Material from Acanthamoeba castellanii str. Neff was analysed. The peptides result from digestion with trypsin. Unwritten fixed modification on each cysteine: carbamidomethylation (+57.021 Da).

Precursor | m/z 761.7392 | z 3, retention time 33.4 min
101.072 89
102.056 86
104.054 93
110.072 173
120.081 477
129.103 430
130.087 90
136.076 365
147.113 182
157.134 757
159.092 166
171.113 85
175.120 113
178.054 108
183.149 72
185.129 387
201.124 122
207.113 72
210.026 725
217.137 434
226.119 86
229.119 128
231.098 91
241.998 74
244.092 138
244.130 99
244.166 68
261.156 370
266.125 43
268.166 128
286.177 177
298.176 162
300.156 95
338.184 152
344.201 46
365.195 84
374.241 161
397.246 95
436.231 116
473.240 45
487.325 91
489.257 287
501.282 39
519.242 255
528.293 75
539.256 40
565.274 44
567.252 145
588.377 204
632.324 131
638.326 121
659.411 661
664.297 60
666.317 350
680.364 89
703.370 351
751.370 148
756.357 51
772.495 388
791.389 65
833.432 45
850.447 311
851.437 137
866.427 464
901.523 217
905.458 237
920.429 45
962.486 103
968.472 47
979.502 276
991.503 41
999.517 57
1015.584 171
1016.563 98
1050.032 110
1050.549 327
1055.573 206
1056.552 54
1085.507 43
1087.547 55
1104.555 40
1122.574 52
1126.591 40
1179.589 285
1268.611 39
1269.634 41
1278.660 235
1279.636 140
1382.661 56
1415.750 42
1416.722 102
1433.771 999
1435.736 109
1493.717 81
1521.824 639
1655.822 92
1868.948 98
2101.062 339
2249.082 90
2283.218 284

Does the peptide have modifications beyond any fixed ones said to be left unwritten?
Negative.

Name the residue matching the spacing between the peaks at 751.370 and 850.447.
The match is valine (V): gap 99.077, residue mass 99.068.

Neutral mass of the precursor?
Neutral mass: 2282.196 Da; formula: (m/z − 1.00728) × 3.

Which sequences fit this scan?
ALTEAGAHVPSSFNEIATLINK
Probability: 99%

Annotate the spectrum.
1433.771 [y13], 157.134 [a2], 659.411 [y6], 120.081 [imm(F)], 129.103 [y1-H2O], 772.495 [y7], 185.129 [b2], 261.156 [y2], 850.447 [b9], 901.523 [y8], 588.377 [y5], 147.113 [y1], 286.177 [b3], 110.072 [imm(H)], 1015.584 [y9], 374.241 [y3], 751.370 [b8], 268.166 [b3-H2O], 1050.032 [y20^2], 1416.722 [y13-NH3], 244.130 [y2-NH3], 487.325 [y4], 130.087 [y1-NH3], 102.056 [imm(E)], 365.195 [GAHV internal], 1493.717 [b15-H2O], 244.166 [y4^2], 999.517 [y19^2], 1382.661 [b14], 756.357 [b15^2], 266.125 [GAH internal], 1415.750 [y13-H2O], 1268.611 [b13]

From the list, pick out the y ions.
y1, y2, y3, y4, y5, y6, y7, y8, y9, y13, y19 and y20.

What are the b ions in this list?
b2, b3, b8, b9, b13, b14 and b15.